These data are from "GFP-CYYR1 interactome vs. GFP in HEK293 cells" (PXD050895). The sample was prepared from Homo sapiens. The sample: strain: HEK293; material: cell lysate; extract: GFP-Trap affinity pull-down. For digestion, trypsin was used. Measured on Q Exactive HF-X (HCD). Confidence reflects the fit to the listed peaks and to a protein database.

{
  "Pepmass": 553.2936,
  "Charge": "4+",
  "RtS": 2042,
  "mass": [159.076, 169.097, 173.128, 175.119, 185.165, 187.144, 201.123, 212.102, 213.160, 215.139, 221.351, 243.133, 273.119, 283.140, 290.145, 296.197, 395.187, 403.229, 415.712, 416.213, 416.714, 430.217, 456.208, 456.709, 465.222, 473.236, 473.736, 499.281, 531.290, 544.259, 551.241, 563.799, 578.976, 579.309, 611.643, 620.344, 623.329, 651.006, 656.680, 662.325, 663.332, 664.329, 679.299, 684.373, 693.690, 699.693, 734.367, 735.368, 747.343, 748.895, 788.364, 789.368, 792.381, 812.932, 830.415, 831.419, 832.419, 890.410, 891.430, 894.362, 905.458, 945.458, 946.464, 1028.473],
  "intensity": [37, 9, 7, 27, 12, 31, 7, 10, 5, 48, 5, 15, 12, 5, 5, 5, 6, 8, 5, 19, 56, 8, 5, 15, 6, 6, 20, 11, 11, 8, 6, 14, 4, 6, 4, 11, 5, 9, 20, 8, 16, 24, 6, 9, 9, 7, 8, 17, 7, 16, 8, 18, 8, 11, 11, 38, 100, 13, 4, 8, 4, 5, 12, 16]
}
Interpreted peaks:
m/z 175.12: y1
m/z 215.14: a2
m/z 243.13: b2
m/z 499.28: y8++
m/z 563.80: y9++
m/z 620.34: y10++
m/z 656.68: y16+++
m/z 684.37: y11++
m/z 699.69: y17+++
m/z 748.90: y12++
Top hit: LETNQKEQIESLTEVHRR
Assignment confidence: firm
Competing matches: none
PTMs: none
Molecular formula: C92H156N30O33
Theoretical neutral mass: 2209.1451 Da
Mass error: +0.1 ppm
Intensity explained: 20%
Bonds covered: 8 of 17
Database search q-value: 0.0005
Source protein: Golgin subfamily A member 4 (GOLGA4, Q13439)
Residues: 1021-1038
Species: Homo sapiens
Observed mass: 2209.145 Da
Order not shown by the fragments: T3-K6, S11-R17
Likely interfering peptide: SANPAMQLDR, 2+, precursor 551.77. Ions: b2 159.08, b3 273.12, y2 290.15, y3 403.23, y4 531.29, y5 662.33, y7 830.42